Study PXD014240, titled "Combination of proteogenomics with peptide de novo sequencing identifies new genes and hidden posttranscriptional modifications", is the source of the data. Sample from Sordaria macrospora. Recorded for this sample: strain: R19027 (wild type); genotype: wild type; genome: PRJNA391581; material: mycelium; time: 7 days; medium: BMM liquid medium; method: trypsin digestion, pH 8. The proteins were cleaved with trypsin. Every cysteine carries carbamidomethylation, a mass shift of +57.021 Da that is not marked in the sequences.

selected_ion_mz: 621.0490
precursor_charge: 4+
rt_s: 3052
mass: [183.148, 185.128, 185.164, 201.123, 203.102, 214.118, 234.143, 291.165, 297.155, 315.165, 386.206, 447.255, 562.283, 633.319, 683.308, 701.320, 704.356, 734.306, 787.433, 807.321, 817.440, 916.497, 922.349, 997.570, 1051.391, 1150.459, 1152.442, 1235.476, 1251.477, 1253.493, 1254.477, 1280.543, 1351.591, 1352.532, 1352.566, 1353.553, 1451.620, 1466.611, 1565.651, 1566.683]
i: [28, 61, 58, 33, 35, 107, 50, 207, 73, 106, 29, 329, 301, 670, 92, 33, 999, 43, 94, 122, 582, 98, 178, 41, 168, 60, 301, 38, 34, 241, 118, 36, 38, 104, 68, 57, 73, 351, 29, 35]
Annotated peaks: 234.143 y2 +SK | 291.165 y3 +G | 447.255 y5 +GV | 562.283 y6 +D | 633.319 y7 +A | 704.356 y8 +A | 817.440 y9 +I | 916.497 y10 +V | 214.118 b3 +GGV | 315.165 b4 +T | 1280.543 b12 | 1466.611 b14 +AD | 1565.651 b15 +V | 997.570 y11-H2O | 297.155 b4-H2O | 185.128 internal IA | 201.123 internal VT | 203.102 internal TT
First choice: GGVTTEDGDRYEADVVIAADGVGSK, probability 99%
Modified residues: none | Formula: C103H165N29O42 | Mass error: +0.1 ppm | Explained intensity: 67% | Backbone bonds with an ion: 12 of 24 | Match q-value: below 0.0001 | Source protein: Uncharacterized protein (SMACR_07760, A0A8S8ZPT6) | Location: 164-188 | Taxon: Sordaria macrospora | Neutral mass: 2480.167 Da | Order not fixed by the main ion series: G1-V3, T5-E12, A13-D14, G21-V22, S24-K25